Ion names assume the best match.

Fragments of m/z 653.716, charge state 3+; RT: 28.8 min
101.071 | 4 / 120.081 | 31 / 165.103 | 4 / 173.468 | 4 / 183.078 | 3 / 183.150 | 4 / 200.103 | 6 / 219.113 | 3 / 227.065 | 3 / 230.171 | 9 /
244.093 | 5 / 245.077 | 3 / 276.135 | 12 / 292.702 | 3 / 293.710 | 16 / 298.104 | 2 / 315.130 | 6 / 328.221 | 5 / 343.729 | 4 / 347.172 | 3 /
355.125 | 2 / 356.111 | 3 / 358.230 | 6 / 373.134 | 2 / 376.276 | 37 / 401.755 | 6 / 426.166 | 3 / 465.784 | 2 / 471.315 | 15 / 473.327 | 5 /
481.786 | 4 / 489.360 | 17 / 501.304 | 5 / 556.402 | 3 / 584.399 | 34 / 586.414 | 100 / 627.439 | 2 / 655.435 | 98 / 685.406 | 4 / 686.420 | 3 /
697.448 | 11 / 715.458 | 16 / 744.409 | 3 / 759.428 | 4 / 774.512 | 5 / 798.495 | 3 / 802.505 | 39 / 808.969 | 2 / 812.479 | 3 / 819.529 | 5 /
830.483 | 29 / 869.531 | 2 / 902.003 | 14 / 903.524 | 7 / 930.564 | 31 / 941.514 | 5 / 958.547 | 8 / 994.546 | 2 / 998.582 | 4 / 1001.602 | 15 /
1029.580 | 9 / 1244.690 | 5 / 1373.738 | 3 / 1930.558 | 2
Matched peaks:
- 101.071: imm. Q
- 120.081: imm. F
- 200.103: int QA
- 219.113: int AF
- 227.065: int DE-H2O
- 230.171: tag ion
- 244.093: int QD
- 245.077: int DE
- 276.135: int FQ
- 293.710: y3^2
- 315.130: int AQD
- 347.172: int AFQ
- 355.125: int QDE-H2O
- 358.230: b1
- 373.134: int QDE
- 376.276: y1
- 471.315: b2
- 489.360: y2
- 556.402: a3
- 584.399: b3
- 586.414: y3
- 627.439: a4
- 655.435: b4
- 697.448: y4-H2O
- 715.458: y4
- 774.512: a5
- 802.505: b5
- 812.479: y5-H2O
- 830.483: y5
- 930.564: b6
- 941.514: y6-NH3
- 958.547: y6
- 1001.602: b7
- 1029.580: y7
- 1244.690: b9
- 1373.738: b10
Proposed peptide: (tmt)-QLLAFQAQDEPIK(tmt) (secure)
Mods: a TMT 6/10/11-plex tag on the N-terminus and a TMT 6/10/11-plex tag on K13; Monoisotopic mass: 1958.1243 Da; Matched intensity: 84%; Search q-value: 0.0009; Protein match: Ion transport domain-containing protein (CHLRE_10g434600v5, A0A2K3DA34); Protein's organism: Chlamydomonas reinhardtii

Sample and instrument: The sample was taken from Chlamydomonas reinhardtii. Proteolytic enzyme: trypsin. Measured on Orbitrap Fusion (HCD).